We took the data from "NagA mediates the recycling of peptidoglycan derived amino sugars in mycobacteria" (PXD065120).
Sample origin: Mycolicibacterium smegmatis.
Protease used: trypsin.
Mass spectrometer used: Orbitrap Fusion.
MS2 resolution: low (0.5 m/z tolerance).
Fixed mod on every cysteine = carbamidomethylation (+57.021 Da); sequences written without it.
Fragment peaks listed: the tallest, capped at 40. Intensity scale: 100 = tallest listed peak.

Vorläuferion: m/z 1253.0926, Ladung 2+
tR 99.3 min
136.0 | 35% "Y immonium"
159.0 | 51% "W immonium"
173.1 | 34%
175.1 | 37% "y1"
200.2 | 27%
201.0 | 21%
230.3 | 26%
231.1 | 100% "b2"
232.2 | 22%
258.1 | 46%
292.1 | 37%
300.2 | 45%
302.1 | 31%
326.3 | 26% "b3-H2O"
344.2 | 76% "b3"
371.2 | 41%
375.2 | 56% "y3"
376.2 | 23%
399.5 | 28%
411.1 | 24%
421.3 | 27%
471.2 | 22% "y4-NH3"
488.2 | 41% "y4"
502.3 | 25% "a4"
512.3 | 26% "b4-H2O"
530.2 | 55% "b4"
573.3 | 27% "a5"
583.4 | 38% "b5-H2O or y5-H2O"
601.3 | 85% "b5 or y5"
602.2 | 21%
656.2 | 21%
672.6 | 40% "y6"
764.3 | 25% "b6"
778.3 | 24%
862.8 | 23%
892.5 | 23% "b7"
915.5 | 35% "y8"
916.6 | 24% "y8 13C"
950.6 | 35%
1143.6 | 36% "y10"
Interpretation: TELWAYQPDEELDNEALIAER (prob. 0.99)
Modifications: none
Monoisotopic mass: 2504.1707 Da
Matched intensity: 61%
Bond coverage: 11 of 20
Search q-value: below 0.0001
Species: Mycolicibacterium smegmatis
Observed mass: 2504.171 Da